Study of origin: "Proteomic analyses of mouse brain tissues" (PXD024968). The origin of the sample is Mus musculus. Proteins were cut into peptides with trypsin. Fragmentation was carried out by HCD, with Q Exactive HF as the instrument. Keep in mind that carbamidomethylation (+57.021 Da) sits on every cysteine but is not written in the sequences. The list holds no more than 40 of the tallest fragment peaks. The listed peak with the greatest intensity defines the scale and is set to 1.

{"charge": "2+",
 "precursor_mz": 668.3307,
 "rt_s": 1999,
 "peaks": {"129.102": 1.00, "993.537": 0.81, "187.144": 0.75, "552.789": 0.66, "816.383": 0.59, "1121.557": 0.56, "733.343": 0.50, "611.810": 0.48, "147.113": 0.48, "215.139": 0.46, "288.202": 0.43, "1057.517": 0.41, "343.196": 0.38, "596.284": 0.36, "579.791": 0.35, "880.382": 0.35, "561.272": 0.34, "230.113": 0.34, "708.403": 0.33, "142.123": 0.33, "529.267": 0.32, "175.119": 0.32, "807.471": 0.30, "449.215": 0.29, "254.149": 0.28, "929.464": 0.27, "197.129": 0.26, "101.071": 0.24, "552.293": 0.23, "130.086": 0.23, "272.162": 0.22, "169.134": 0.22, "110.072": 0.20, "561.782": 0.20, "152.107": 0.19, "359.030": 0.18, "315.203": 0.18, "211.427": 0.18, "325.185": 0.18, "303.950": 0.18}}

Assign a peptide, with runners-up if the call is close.
- LTGAIM[+15.9949]HFGNMK (confidence 0.99)

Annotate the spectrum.
y1 at 147.113 | y4 at 449.215 | y5 at 596.284 | y6 at 733.343 | y7 at 880.382 | y10^2 at 561.272 | b2 at 215.139 | b3 at 272.162 | b4 at 343.196 | y1-H2O at 129.102 | y1-NH3 at 130.086 | y7-CH4SO at 816.383 | y8-CH4SO at 929.464 | y10-CH4SO^2 at 529.267 | b2-H2O at 197.129 | b3-H2O at 254.149 | b4-H2O at 325.185 | a2 at 187.144 | a4 at 315.203 | internal TGA at 230.113 | imm H at 110.072

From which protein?
Myosin-7 (Myh7, Q91Z83), residues 352 to 363.

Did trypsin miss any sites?
No, none.

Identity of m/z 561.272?
The ion observed at m/z 561.272 is y10^2. It represents the last 10 residues (GAIMHFGNMK), charge 2+.